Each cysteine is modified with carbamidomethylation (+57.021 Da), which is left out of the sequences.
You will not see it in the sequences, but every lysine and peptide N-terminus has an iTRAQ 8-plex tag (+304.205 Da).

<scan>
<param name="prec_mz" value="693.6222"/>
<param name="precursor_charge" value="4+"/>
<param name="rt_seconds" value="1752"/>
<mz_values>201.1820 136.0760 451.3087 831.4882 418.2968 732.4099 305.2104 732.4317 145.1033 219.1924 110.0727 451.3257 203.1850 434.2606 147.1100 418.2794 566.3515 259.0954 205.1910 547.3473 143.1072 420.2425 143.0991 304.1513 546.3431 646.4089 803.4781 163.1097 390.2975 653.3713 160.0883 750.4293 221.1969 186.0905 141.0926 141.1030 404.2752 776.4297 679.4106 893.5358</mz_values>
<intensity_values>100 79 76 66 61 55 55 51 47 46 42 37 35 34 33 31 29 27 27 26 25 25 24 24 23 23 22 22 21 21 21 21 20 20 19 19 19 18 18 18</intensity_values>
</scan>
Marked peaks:
110.0727	imm(H)
136.0760	imm(Y)
390.2975	a1
418.2968	b1
451.3257	y1
566.3515	y2
732.4099	b4
831.4882	b5
893.5358	y5
Candidate: IQEGVYFGQINSHTDVLDK, probability 90%
Chemical formula: C110[13C]14H195N31[15N]2O38
Monoisotopic mass: 2770.4751 Da
Mass error: -5.6 ppm
Explained intensity: 30%

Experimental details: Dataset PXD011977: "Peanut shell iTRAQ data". Taxonomy: Arachis hypogaea. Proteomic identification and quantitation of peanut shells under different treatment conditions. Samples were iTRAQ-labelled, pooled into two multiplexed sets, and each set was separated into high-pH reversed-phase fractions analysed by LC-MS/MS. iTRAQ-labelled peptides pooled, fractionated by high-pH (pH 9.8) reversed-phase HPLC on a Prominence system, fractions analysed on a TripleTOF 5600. Conditions of this sample: run type: fraction series; material: shell; extract: high-pH reversed-phase peptide fraction; itraq channels: mixed treatment conditions. Cleavage enzyme: trypsin. Spectra from TripleTOF 5600.